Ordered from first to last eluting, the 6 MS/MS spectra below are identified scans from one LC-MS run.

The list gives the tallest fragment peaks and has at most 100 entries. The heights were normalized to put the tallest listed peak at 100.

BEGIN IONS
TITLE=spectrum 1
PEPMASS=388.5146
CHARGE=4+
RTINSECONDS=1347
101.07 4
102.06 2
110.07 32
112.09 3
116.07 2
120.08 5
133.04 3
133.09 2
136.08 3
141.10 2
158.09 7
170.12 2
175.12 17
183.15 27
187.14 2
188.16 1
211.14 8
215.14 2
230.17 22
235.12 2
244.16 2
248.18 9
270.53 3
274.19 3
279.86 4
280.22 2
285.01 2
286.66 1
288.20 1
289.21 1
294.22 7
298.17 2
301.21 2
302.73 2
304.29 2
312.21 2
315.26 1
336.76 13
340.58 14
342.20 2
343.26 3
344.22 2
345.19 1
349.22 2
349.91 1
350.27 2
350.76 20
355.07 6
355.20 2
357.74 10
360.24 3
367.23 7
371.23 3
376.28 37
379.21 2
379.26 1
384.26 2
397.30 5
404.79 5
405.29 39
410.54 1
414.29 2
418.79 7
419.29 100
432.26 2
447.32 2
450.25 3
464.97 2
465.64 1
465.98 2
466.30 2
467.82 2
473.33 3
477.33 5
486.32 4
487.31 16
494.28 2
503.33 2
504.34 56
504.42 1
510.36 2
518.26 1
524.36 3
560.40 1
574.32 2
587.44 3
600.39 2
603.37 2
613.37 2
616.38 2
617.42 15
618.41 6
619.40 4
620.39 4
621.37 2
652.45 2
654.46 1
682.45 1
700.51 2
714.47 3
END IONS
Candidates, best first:
  [TMT6plex]-K[TMT6plex]IHPLQK[TMT6plex] (98%)
Modified residues: a TMT 6/10/11-plex tag on the N-terminus, a TMT 6/10/11-plex tag on K1 and a TMT 6/10/11-plex tag on K7
Theoretical neutral mass: 1550.0277 Da
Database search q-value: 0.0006
Order taken from the database: none
Peak identities: y1 (376.28) | y2 (504.34) | y3 (617.42) | y4 (714.47) | y4++ (357.74) | b1 (587.44) | b1++ (294.22) | b2 (700.51) | b2++ (350.76) | b3++ (419.29) | b3+++ (279.86) | b4++ (467.82) | b4+++ (312.21) | b5++ (524.36) | b5+++ (349.91) | y2-H2O (486.32) | y2-NH3 (487.31) | y2-NH3++ (244.16) | y3-NH3 (600.39) | y4-NH3++ (349.22) | precursor-NH3++++ (384.26) | PL-CO internal (183.15) | PL internal (211.14) | HP internal (235.12) | immonium Q (101.07) | immonium H (110.07) | intact tag (230.17)

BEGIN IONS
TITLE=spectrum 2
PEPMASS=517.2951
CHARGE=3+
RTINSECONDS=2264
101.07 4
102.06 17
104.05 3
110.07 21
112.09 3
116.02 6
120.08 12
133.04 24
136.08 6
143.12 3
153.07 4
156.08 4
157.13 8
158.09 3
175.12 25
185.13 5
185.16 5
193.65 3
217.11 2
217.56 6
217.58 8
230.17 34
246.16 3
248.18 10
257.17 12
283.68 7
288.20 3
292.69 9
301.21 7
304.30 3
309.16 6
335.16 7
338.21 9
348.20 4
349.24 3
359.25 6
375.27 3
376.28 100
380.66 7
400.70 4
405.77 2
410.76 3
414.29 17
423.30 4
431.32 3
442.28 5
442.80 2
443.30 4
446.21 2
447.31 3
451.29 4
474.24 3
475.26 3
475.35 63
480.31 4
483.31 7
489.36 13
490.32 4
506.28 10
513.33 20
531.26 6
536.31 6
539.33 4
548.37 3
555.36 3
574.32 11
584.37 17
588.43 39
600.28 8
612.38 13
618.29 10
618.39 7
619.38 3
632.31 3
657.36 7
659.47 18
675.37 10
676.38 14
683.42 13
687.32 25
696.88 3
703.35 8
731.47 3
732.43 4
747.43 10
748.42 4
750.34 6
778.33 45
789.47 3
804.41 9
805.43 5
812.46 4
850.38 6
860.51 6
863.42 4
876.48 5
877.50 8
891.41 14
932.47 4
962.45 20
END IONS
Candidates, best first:
  [TMT6plex]-EDGSC[Carbamidomethyl]LALVK[TMT6plex] (99%)
Modified residues: a TMT 6/10/11-plex tag on the N-terminus, carbamidomethylation on C5 and a TMT 6/10/11-plex tag on K10
Theoretical neutral mass: 1548.8587 Da
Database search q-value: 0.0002
Order taken from the database: E1-D2, S4-C5
Peak identities: y1 (376.28) | y2 (475.35) | y3 (588.43) | y4 (659.47) | b2 (474.24) | b3 (531.26) | b5 (778.33) | b6 (891.41) | b7 (962.45) | y1-NH3 (359.25) | b4-H2O (600.28) | a5 (750.34) | a6 (863.42) | immonium E (102.06) | immonium C(cam) (133.04) | intact tag (230.17)

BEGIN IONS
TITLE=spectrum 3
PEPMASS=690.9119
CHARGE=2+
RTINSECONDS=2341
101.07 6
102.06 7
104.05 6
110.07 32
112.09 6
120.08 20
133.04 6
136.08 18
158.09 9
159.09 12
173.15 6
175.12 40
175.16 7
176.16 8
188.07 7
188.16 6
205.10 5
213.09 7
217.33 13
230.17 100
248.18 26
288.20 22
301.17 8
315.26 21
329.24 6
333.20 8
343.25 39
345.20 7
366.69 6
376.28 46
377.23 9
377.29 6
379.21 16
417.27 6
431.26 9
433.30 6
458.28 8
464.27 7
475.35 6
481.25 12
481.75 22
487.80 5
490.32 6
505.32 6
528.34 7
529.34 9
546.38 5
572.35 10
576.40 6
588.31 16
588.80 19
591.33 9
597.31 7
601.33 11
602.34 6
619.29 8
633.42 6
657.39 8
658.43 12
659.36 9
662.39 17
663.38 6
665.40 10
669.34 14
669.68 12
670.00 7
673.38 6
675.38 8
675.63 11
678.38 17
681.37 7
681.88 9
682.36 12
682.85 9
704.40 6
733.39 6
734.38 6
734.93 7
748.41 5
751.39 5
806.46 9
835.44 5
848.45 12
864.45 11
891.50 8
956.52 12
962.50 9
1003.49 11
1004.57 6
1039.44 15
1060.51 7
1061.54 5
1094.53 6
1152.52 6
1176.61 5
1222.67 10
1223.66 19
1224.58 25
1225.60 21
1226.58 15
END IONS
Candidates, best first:
  [TMT6plex]-FLEESAVK[TMT6plex] (90%)
Modified residues: a TMT 6/10/11-plex tag on the N-terminus and a TMT 6/10/11-plex tag on K8
Theoretical neutral mass: 1379.8066 Da
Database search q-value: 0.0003
Order taken from the database: none
Peak identities: y1 (376.28) | y2 (475.35) | y3 (546.38) | y4 (633.42) | y6 (891.50) | y7 (1004.57) | b1 (377.23) | b2 (490.32) | b4 (748.41) | b5 (835.44) | immonium E (102.06) | immonium F (120.08) | intact tag (230.17)
Likely also present: [TMT6plex]-LWQC[Carbamidomethyl]GEGFR/2 at m/z 691.35, with y1 (175.12) | y3 (379.21) | b3 (657.39) | b6 (1003.49) | y8 (1039.44) | b7 (1060.51)

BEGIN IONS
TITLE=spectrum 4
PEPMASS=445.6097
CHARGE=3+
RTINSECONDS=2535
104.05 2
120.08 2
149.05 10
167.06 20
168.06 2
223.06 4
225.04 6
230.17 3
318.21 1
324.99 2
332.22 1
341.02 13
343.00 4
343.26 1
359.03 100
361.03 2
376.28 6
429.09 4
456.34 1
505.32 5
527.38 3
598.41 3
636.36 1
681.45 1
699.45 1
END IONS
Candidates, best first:
  [TMT6plex]-LLAATMEK[TMT6plex] (90%)
Modified residues: a TMT 6/10/11-plex tag on the N-terminus and a TMT 6/10/11-plex tag on K8
Theoretical neutral mass: 1333.8045 Da
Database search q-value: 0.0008
Order taken from the database: none
Peak identities: y1 (376.28) | y2 (505.32) | y3 (636.36) | b1 (343.26) | b2 (456.34) | b3 (527.38) | b4 (598.41) | b5 (699.45) | b5-H2O (681.45) | immonium M (104.05) | intact tag (230.17)

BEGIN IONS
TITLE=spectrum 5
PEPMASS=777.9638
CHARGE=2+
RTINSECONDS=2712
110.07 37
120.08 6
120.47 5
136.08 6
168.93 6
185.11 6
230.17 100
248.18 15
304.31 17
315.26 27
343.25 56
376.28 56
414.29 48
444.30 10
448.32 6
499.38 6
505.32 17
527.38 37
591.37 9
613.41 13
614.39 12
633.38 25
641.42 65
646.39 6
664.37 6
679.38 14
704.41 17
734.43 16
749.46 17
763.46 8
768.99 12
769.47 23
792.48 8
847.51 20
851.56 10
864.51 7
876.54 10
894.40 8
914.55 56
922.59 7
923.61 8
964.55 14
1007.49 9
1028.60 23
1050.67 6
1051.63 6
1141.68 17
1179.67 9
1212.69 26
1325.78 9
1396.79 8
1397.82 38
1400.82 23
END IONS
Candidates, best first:
  [TMT6plex]-ITFTALSSEK[TMT6plex] (99%)
Modified residues: a TMT 6/10/11-plex tag on the N-terminus and a TMT 6/10/11-plex tag on K10
Theoretical neutral mass: 1553.9071 Da
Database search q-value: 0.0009
Order taken from the database: T4-A5
Peak identities: y1 (376.28) | y2 (505.32) | y4 (679.38) | y5 (792.48) | y7 (964.55) | b1 (343.25) | b2 (444.30) | b3 (591.37) | b5 (763.46) | b6 (876.54) | a1 (315.26) | immonium F (120.08) | intact tag (230.17)
Likely also present: [TMT6plex]-LALNPLAQEK[TMT6plex]/2 at m/z 777.99, with b2 (414.29) | y3 (633.38) | b4 (641.42) | y4 (704.41) | b6 (851.56) | y6 (914.55) | b7 (922.59) | y7 (1028.60) | y8 (1141.68)

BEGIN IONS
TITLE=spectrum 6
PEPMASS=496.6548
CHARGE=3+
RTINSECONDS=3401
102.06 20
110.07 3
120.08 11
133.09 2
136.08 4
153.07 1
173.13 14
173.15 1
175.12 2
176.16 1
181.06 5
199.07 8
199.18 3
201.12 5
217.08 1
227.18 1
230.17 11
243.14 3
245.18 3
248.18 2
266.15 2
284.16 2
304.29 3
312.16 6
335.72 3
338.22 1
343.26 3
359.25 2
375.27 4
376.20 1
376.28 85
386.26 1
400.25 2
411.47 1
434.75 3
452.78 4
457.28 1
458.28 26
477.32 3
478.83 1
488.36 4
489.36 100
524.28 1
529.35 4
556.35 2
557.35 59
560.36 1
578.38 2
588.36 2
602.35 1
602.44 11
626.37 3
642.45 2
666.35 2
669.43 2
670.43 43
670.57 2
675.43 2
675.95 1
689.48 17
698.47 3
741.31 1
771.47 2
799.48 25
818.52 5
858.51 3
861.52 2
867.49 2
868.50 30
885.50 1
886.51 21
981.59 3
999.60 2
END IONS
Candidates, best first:
  [TMT6plex]-LDVLESLLK[TMT6plex] (99%)
Modified residues: a TMT 6/10/11-plex tag on the N-terminus and a TMT 6/10/11-plex tag on K9
Theoretical neutral mass: 1486.9376 Da
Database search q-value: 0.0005
Order taken from the database: none
Peak identities: y1 (376.28) | y2 (489.36) | y2++ (245.18) | y3 (602.44) | y4 (689.48) | y5 (818.52) | b1 (343.26) | b2 (458.28) | b3 (557.35) | b4 (670.43) | b5 (799.48) | b6 (886.51) | b7 (999.60) | y1-NH3 (359.25) | b6-H2O (868.50) | b7-H2O (981.59) | a3 (529.35) | SL-CO internal (173.13) | ES-H2O internal (199.07) | LL-CO internal (199.18) | SL internal (201.12) | ES internal (217.08) | LL internal (227.18) | LE internal (243.14) | immonium E (102.06) | intact tag (230.17)

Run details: The sample material stems from Rattus norvegicus. Sample details: material: adenohypophysis; multiplexed conditions: negative control and GnRH (gonadorelin) treated. Proteins were digested with trypsin. MS instrument: Q Exactive HF | fragmentation: HCD.